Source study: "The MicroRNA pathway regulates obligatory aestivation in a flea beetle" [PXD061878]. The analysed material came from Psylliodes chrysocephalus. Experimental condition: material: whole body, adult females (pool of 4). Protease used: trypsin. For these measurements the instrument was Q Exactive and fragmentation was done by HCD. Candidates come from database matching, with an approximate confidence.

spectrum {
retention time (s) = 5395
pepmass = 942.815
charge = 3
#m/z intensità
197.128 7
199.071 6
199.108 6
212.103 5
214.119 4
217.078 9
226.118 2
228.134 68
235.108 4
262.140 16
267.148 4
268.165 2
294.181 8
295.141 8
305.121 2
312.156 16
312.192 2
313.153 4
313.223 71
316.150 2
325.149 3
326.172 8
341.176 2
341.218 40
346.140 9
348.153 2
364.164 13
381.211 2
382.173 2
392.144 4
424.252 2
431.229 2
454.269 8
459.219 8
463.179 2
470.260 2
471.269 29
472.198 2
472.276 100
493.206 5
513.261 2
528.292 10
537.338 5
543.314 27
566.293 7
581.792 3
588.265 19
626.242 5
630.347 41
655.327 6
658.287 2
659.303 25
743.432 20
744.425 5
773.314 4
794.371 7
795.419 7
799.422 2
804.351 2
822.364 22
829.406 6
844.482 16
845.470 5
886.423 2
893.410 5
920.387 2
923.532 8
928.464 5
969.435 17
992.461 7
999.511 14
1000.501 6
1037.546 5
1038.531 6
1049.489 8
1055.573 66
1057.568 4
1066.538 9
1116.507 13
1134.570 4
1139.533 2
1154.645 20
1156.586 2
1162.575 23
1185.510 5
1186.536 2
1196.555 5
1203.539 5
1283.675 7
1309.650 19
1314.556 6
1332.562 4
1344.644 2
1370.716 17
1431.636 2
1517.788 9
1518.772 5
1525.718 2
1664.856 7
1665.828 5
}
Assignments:
- 472.276: y4
- 313.223: a4
- 228.134: b3
- 1055.573: y10
- 630.347: y6
- 341.218: b4
- 471.269: y9^2
- 543.314: y5
- 659.303: int PVDFEA
- 1162.575: b11
- 1154.645: y11
- 743.432: y7
- 1309.650: b12
- 588.265: int PVDFE
- 1370.716: y13
- 262.140: y2
- 312.156: int PVD
- 844.482: y8
- 999.511: b10
- 528.292: y10^2
- 1517.788: y14
- 326.172: int PLD
- 923.532: y9-H2O
- 295.141: int NPT-H2O
- 294.181: int PTL-H2O
- 454.269: y4-H2O
- 1664.856: y15
- 1283.675: y12
- 197.128: int PV
- 1038.531: y10-NH3
- 199.108: int PT
- 928.464: b9
- 212.103: int NP
- 537.338: b6
- 235.108: int AY
- 392.144: int DFE
- 214.119: int VN
- 313.153: int NPT
- 463.179: int DFEA
- 470.260: int PTLSA
- 268.165: int GIP
- 382.173: int AYF
- 316.150: int SEV
- 1525.718: b14-H2O
- 312.192: int PTL
- 799.422: b8
- 348.153: int FEA
Peptide candidates:
- AVGIPVDFEAYFFSEVNPTLSAPLDK [0.99]
Modified residues: none
Formula: C133H196N28O40
Calculated monoisotopic mass: 2825.4164 Da
Backbone bonds with an ion: 19 of 25
Protein: Isopropylmalate dehydrogenase-like domain-containing protein (PSYICH_LOCUS6603, A0A9P0CSI2)
Protein positions: 320-345
Measured neutral mass: 2825.423 Da